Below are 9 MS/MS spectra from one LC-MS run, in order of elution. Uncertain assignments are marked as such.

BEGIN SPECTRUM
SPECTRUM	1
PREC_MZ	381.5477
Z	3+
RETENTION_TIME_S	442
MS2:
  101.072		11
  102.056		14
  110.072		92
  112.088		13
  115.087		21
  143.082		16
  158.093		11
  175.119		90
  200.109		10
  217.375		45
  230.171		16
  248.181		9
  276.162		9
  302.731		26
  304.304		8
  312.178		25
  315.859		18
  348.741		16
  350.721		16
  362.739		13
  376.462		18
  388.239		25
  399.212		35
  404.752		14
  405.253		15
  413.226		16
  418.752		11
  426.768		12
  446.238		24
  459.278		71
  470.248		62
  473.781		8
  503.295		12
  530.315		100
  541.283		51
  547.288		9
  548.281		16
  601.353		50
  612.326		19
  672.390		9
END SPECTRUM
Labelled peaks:
m/z 175.119: y1
m/z 312.178: y2
m/z 399.212: y3
m/z 200.109: y3²⁺
m/z 470.248: y4
m/z 541.283: y5
m/z 612.326: y6
m/z 388.239: b2
m/z 459.278: b3
m/z 530.315: b4
m/z 601.353: b5
m/z 672.390: b6
m/z 158.093: y1-NH3
m/z 115.087: AA-CO internal
m/z 143.082: AA internal
m/z 110.072: immonium H
m/z 112.088: immonium R-NH3
m/z 230.171: tag ion
Candidates, best first:
  (+229.16)-SAAAAAASHR via the M+1 peak	firm
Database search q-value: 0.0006
Neutral mass: 1141.621 Da (M+1 peak)

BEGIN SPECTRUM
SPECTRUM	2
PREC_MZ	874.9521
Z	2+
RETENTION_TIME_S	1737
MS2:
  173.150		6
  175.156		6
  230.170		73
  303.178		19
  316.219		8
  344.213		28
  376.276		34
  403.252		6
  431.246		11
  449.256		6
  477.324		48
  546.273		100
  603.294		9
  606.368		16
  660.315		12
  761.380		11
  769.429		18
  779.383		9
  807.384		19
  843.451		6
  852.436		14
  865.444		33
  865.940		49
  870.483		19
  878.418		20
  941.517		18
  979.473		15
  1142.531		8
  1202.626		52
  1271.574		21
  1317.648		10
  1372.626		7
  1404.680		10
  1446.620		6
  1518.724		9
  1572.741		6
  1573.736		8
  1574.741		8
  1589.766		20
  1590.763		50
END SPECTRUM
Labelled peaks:
m/z 376.276: y1
m/z 477.324: y2
m/z 606.368: y3
m/z 769.429: y4
m/z 870.483: y5
m/z 941.517: y6
m/z 1202.626: y9
m/z 1317.648: y10
m/z 1404.680: y11
m/z 344.213: b1
m/z 431.246: b2
m/z 546.273: b3
m/z 603.294: b4
m/z 660.315: b5
m/z 807.384: b6
m/z 878.418: b7
m/z 979.473: b8
m/z 1142.531: b9
m/z 1271.574: b10
m/z 1372.626: b11
m/z 316.219: a1
m/z 403.252: a2
m/z 865.444: parent-H2O²⁺
m/z 865.940: parent-NH3²⁺
m/z 230.170: tag ion
Candidates, best first:
  (+229.16)-NSDGGFATYETK(+229.16) via the M+1 peak	firm
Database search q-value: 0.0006
Neutral mass: 1747.890 Da (M+1 peak)

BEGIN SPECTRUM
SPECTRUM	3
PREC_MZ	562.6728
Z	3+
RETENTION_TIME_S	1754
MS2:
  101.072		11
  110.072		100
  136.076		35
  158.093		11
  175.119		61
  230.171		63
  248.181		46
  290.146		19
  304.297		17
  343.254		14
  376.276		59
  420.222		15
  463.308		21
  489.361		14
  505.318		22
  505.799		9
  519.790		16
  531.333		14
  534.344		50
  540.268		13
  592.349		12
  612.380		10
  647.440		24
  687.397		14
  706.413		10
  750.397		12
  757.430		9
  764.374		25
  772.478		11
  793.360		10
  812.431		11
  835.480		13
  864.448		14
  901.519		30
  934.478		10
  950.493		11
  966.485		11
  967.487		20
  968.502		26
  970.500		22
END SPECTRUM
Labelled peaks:
m/z 376.276: y1
m/z 463.308: y2
m/z 534.344: y3
m/z 531.333: b3
m/z 772.478: b5
m/z 901.519: b6
m/z 519.790: b7²⁺
m/z 101.072: immonium Q
m/z 110.072: immonium H
m/z 230.171: tag ion
Candidates, best first:
  (+229.16)-TVTLQEHLASK(+229.16) via the M+1 peak	firm
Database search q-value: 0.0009
Neutral mass: 1684.997 Da (M+1 peak)

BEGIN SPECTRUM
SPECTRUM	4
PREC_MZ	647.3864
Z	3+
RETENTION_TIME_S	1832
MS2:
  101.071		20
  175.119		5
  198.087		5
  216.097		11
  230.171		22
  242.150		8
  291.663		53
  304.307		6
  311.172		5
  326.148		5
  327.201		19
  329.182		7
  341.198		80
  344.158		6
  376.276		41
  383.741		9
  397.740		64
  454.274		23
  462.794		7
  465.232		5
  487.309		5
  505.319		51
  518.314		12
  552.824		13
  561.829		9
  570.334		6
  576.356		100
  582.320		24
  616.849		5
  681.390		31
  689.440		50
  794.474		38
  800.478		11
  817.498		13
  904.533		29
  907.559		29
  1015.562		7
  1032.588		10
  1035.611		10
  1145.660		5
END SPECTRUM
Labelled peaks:
m/z 376.276: y1
m/z 505.319: y2
m/z 576.356: y3
m/z 689.440: y4
m/z 817.498: y5
m/z 904.533: y6
m/z 1032.588: y7
m/z 582.320: b3
m/z 291.663: b3²⁺
m/z 681.390: b4
m/z 341.198: b4²⁺
m/z 794.474: b5
m/z 397.740: b5²⁺
m/z 907.559: b6
m/z 1035.611: b7
m/z 518.314: b7²⁺
m/z 561.829: b8²⁺
m/z 487.309: y2-H2O
m/z 800.478: y5-NH3
m/z 1015.562: y7-NH3
m/z 552.824: b8-H2O²⁺
m/z 616.849: b9-H2O²⁺
m/z 198.087: QS-H2O internal
m/z 216.097: QS internal
m/z 242.150: LQ internal
m/z 311.172: LQS-H2O internal
m/z 326.148: QSQ-H2O internal
m/z 329.182: LQS internal
m/z 344.158: QSQ internal
m/z 101.071: immonium Q
m/z 230.171: tag ion
Candidates, best first:
  (+229.16)-SHQVLLQSQLAEK(+229.16) via the M+1 peak	firm
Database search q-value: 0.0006
Neutral mass: 1939.137 Da (M+1 peak)

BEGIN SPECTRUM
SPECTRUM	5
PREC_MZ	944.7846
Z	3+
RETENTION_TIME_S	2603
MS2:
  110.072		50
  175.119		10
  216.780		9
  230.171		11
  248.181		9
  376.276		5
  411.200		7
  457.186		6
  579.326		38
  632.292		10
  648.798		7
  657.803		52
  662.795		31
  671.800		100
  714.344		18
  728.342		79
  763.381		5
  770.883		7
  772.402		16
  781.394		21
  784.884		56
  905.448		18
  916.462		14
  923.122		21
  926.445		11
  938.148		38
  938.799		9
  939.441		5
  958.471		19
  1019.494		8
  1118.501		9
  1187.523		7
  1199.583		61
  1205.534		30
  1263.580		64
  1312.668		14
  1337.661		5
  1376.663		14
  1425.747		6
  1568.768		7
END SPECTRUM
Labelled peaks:
m/z 175.119: y1
m/z 579.326: y5
m/z 905.448: y8
m/z 1019.494: y9
m/z 1263.580: y11
m/z 632.292: y11²⁺
m/z 1376.663: y12
m/z 772.402: b5
m/z 958.471: b7
m/z 1118.501: b8
m/z 1205.534: b9
m/z 671.800: b10²⁺
m/z 728.342: b11²⁺
m/z 1568.768: b12
m/z 784.884: b12²⁺
m/z 1199.583: y11-CH4SO
m/z 1312.668: y12-CH4SO
m/z 1425.747: y13-CH4SO
m/z 1187.523: b9-H2O
m/z 662.795: b10-H2O²⁺
m/z 923.122: parent-CH4SO³⁺
m/z 110.072: immonium H
m/z 230.171: tag ion
Candidates, best first:
  (+229.16)-ALENDADC(+57.02)SHLLPM(+15.99)NPNDGSLFR via the M+1 peak	fair
  (+229.16)-ALENDADC(+57.02)SHLLP(+15.99)MNPNDGSLFR via the M+1 peak	speculative
The fragments leave the site open.
Neutral mass: 2831.332 Da (M+1 peak)

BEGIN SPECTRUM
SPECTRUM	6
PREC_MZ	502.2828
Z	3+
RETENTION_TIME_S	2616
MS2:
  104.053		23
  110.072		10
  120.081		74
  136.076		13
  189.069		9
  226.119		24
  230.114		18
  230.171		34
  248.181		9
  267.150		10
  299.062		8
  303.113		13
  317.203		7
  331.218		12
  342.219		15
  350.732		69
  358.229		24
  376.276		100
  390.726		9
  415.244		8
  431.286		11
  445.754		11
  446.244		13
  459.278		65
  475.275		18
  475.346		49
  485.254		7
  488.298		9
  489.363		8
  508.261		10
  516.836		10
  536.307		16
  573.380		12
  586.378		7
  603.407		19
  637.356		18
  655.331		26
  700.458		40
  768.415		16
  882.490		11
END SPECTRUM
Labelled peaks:
m/z 376.276: y1
m/z 536.307: y2
m/z 637.356: y3
m/z 508.261: b2
m/z 655.331: b3
m/z 768.415: b4
m/z 317.203: a1
m/z 120.081: immonium F
m/z 136.076: immonium Y
m/z 230.171: tag ion
Candidates, best first:
  (+229.16)-DYFIVTC(+57.02)K(+229.16) via the M+1 peak	firm
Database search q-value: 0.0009
Neutral mass: 1503.827 Da (M+1 peak)

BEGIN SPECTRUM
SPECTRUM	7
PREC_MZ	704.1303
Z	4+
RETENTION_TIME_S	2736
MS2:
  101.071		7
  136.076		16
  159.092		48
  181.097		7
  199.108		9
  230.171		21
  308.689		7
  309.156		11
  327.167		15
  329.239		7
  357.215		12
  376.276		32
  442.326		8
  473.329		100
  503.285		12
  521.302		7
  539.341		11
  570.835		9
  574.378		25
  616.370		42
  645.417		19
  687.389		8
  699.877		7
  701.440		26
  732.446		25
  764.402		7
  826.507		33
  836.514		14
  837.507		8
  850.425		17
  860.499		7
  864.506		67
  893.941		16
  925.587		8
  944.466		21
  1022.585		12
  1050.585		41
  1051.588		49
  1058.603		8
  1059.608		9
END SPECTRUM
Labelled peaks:
m/z 376.276: y1
m/z 539.341: y2
m/z 570.835: y5²⁺
m/z 699.877: y7²⁺
m/z 764.402: y8²⁺
m/z 850.425: y10²⁺
m/z 893.941: y11²⁺
m/z 944.466: y12²⁺
m/z 503.285: b2
m/z 616.370: b3
m/z 826.507: b5
m/z 136.076: immonium Y
m/z 230.171: tag ion
Candidates, best first:
  (+229.16)-C(+57.02)ILPLVTSGDEEEEK(+229.16)DYK(+229.16) via the M+1 peak	firm
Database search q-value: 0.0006
Neutral mass: 2812.492 Da (M+1 peak)

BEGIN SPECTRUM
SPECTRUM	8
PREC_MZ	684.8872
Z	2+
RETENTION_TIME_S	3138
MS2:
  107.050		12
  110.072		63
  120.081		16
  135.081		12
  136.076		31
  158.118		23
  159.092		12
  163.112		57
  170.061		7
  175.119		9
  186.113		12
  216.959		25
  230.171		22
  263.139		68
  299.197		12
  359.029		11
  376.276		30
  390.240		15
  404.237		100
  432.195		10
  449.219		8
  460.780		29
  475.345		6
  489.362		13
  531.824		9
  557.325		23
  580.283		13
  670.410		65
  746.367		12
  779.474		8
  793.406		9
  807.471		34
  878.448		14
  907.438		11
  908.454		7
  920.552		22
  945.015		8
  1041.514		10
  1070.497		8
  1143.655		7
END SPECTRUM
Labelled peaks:
m/z 263.139: y2
m/z 449.219: y3
m/z 557.325: b3
m/z 670.410: b4
m/z 807.471: b5
m/z 404.237: b5²⁺
m/z 920.552: b6
m/z 460.780: b6²⁺
m/z 779.474: a5
m/z 110.072: immonium H
m/z 120.081: immonium F
m/z 159.092: immonium W
m/z 230.171: tag ion
Candidates, best first:
  (+229.16)-NNVLHLWPF	good
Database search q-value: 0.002
Neutral mass: 1367.760 Da

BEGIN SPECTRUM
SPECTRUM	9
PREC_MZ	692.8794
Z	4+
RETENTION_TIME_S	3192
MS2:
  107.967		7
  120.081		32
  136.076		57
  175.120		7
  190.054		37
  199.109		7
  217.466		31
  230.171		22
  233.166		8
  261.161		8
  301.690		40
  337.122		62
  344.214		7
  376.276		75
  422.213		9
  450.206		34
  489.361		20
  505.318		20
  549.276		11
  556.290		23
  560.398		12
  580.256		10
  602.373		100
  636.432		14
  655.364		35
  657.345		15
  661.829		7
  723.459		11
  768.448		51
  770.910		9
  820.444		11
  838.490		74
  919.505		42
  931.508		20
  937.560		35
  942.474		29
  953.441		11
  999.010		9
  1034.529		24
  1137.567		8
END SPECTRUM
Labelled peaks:
m/z 376.276: y1
m/z 505.318: y2
m/z 602.373: y3
m/z 301.690: y3²⁺
m/z 657.345: y10²⁺
m/z 770.910: y12²⁺
m/z 919.505: y15²⁺
m/z 344.214: b1
m/z 556.290: b3
m/z 655.364: b4
m/z 768.448: b5
m/z 931.508: b6
m/z 120.081: immonium F
m/z 136.076: immonium Y
m/z 230.171: tag ion
Candidates, best first:
  (+229.16)-NPDVLYPSLNIGSFDLAVPEK(+229.16), carrying a sodium ion in place of a proton (+21.982 Da) at an undetermined site	good
Neutral mass: 2767.488 Da

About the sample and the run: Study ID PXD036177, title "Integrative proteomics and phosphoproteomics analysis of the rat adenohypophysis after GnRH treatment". Sampled organism(s): Rattus norvegicus. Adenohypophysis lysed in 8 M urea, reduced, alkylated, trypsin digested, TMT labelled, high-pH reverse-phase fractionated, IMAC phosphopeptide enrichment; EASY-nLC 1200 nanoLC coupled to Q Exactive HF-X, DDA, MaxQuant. The sample: material: adenohypophysis; multiplexed conditions: negative control and GnRH (gonadorelin) treated. Peptides were generated by digestion with trypsin. Method used for fragmentation: HCD.